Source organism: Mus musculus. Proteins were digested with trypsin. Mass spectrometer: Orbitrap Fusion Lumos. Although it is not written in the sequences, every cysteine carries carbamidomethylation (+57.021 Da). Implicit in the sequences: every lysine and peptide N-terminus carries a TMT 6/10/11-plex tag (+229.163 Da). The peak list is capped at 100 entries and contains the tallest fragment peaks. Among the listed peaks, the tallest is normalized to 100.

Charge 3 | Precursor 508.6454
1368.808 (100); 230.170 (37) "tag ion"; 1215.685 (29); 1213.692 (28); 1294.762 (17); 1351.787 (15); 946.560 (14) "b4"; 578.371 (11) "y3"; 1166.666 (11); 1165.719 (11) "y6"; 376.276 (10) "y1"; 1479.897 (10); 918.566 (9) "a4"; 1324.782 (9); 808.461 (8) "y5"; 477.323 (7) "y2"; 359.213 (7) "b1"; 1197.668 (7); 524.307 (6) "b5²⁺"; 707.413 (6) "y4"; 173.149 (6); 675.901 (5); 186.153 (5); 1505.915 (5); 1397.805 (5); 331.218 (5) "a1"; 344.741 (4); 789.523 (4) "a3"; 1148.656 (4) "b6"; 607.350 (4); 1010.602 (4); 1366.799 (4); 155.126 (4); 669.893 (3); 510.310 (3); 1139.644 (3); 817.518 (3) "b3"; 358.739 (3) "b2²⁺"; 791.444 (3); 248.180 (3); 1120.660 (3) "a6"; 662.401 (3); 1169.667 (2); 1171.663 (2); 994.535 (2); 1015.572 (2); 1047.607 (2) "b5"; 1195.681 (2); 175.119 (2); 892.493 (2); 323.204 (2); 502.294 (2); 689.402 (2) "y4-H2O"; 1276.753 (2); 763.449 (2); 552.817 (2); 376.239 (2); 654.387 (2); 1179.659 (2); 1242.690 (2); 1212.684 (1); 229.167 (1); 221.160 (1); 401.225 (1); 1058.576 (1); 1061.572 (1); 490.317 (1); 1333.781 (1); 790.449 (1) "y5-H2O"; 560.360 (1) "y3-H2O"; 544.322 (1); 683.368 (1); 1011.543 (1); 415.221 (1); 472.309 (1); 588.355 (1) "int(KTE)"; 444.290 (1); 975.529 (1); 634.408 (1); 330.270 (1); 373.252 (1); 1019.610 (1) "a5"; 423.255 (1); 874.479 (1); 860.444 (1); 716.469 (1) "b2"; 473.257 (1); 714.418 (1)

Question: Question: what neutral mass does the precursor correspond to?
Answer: 1522.914 Da, the result of (m/z minus 1.00728) times 3.

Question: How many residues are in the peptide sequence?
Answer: Length: 7 residues.

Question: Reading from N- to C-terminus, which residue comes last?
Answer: K, that is, lysine.

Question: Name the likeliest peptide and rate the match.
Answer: EKTETTK, very high, 99%

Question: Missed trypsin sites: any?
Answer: The count is 1, after K2.

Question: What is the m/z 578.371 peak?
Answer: The m/z 578.371 peak is y3, meaning the last 3 residues (TTK), charge 1+.

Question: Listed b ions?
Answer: b1, b2, b3, b4, b5 and b6.